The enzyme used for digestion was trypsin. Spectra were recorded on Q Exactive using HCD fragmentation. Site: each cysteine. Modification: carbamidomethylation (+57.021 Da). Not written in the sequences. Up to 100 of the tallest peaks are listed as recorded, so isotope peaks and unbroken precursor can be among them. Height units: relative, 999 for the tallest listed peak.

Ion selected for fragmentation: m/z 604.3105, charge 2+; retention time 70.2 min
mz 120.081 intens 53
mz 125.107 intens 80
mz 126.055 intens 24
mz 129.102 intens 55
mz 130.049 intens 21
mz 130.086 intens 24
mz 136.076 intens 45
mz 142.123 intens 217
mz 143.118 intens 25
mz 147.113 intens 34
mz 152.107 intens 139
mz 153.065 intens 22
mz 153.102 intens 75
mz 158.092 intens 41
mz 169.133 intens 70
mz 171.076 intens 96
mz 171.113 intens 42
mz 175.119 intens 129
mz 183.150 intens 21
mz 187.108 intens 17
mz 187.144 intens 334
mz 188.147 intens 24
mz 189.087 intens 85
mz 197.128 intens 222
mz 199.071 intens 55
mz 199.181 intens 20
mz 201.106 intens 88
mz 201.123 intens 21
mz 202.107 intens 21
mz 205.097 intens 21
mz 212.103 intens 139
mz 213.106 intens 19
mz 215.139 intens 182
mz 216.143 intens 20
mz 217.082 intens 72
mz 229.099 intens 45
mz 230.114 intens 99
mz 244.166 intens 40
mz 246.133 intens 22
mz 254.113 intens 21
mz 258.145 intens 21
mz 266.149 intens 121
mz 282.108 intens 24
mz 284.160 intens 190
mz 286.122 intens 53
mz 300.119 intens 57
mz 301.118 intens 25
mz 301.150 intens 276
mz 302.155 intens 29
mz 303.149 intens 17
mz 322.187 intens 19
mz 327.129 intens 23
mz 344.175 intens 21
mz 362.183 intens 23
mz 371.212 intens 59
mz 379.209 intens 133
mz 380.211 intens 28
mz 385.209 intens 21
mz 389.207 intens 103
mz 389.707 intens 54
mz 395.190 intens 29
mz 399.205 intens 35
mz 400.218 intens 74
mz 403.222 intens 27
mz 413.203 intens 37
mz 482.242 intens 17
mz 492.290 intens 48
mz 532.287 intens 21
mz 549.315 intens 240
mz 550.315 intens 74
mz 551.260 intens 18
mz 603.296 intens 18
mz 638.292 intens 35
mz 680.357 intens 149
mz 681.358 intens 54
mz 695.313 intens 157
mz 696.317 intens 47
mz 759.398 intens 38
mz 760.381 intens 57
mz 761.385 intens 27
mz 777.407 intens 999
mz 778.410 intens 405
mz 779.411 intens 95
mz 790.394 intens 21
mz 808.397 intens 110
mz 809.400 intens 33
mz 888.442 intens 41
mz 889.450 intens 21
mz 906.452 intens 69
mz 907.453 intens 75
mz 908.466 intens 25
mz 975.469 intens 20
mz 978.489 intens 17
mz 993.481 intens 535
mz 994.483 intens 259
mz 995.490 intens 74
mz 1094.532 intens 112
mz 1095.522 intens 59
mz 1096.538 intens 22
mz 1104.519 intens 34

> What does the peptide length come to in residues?
11 residues in total.

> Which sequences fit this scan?
LTSEPMGIGFR
Conf.: 99%
Competing matches: none close

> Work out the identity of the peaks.
120.081 → imm F
143.118 → int GI-CO
158.092 → y1-NH3
171.076 → int TS-H2O
171.113 → int GI
175.119 → y1
187.144 → a2
188.147 → a2 isotope
189.087 → int TS
197.128 → b2-H2O
199.071 → int SE-H2O
201.106 → int PM-CO
202.107 → int PM-CO isotope
205.097 → int GF
215.139 → b2
216.143 → b2 isotope
217.082 → int SE
229.099 → int PM
284.160 → b3-H2O
286.122 → int PMG
302.155 → int MGI
322.187 → y2
362.183 → y3-NH3
379.209 → y3
380.211 → y3 isotope
389.207 → y7++
389.707 → y7++ isotope
399.205 → int PMGI
413.203 → b4-H2O
492.290 → y4
532.287 → y5-NH3
549.315 → y5
550.315 → y5 isotope
603.296 → int PMGIGF
680.357 → y6
681.358 → y6 isotope
760.381 → y7-NH3
761.385 → y7-NH3 isotope
777.407 → y7
778.410 → y7 isotope
779.411 → y7 2nd isotope
888.442 → y8-H2O
889.450 → y8-H2O isotope
906.452 → y8
907.453 → y8 isotope
975.469 → y9-H2O
993.481 → y9
994.483 → y9 isotope
995.490 → y9 2nd isotope
1094.532 → y10